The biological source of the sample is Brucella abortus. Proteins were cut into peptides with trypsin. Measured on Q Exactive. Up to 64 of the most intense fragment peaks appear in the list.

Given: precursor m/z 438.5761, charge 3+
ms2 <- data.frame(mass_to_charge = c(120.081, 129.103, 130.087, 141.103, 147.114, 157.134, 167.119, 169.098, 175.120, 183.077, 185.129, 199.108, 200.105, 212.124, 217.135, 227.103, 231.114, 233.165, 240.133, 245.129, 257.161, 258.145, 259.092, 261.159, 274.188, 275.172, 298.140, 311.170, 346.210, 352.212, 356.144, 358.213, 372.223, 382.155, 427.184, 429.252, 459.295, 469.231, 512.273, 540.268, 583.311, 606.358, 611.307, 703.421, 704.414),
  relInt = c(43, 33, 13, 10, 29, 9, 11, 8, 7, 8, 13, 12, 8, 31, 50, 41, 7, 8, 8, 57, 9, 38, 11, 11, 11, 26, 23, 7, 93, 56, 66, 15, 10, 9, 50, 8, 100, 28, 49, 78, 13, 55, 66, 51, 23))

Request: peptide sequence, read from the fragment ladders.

The precursor ion (m/z 438.5761, charge 3+) has a neutral mass of 1312.706 Da.

Reading the y ions from the C-terminus, with water plus a proton (19.018) as the start:
y1 147.114: +128.096 = K
y2 275.172: +128.058 = Q
y3 346.210: +71.038 = A
y4 459.295: +113.085 = L/I
y5 606.358: +147.063 = F
y6 703.421: +97.063 = P
Whole peptide (MH+) minus the last y ion: 610.29 = a gap that this step does not resolve

Reading from the N-terminal end, the b series starts at a proton (1.007):
b2 169.098: +168.091 = a gap, perhaps A + P
b3 298.140: +129.042 = E
b4 427.184: +129.044 = E
b5 540.268: +113.084 = L/I
b6 611.307: +71.039 = A

Partial sequence: [168.091 Da]EELAPFLAQK. Each L may be isoleucine.

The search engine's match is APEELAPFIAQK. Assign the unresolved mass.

The gap of 168.091 is AP, calculated 168.090.
The whole peptide comes to 1312.703 Da, against 1312.706 measured.

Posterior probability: 0.99
Matched peaks: 147.114 y1, 275.172 y2, 346.210 y3, 459.295 y4, 606.358 y5, 703.421 y6, 352.212 y6++, 169.098 b2, 298.140 b3, 427.184 b4, 540.268 b5, 611.307 b6, 129.103 y1-H2O, 130.087 y1-NH3, 257.161 y2-H2O, 258.145 y2-NH3, 141.103 a2, 512.273 a5, 583.311 a6, 157.134 int LA-CO, 185.129 int LA, 199.108 int PE-CO, 200.105 int AQ, 217.135 int PF-CO, 227.103 int PE, 233.165 int FI-CO, 245.129 int PF, 259.092 int EE, 261.159 int FI, 356.144 int PEE, 358.213 int PFI, 429.252 int LAPF, 469.231 int PEEL, 120.081 imm F